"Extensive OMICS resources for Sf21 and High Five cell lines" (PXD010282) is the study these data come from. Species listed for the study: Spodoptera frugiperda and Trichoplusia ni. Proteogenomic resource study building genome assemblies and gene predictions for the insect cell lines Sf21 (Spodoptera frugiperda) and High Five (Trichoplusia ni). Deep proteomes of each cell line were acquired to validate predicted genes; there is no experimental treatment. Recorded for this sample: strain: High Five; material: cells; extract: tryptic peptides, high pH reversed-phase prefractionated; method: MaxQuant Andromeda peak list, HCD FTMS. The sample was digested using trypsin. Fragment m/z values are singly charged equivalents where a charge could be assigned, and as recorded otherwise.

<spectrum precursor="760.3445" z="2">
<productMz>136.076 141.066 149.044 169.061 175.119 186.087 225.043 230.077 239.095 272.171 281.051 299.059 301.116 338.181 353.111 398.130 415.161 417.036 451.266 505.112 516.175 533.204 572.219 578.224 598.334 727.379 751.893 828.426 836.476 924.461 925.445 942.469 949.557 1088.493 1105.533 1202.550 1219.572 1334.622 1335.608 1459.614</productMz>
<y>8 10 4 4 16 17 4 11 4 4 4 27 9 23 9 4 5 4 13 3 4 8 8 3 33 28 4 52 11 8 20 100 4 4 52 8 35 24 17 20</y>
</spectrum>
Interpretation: ANDNYNTEFIYR - 0.99
Calculated mass: 1518.6739 Da
Error: +0.3 ppm
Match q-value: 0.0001
Neutral mass: 1518.674 Da
Stretches of unproven order: A1-N2
Identified fragments: 136.076 Y immonium | 169.061 b2-NH3 | 175.119 y1 | 186.087 b2 | 230.077 internal ND | 301.116 b3 | 338.181 y2 | 398.130 b4-NH3 | 415.161 b4 | 451.266 y3 | 578.224 b5 | 598.334 y4 | 727.379 y5 | 828.426 y6 | 924.461 y7-H2O | 925.445 y7-NH3 | 942.469 y7 | 1088.493 y8-NH3 | 1105.533 y8 | 1202.550 y9-NH3 | 1219.572 y9 | 1334.622 y10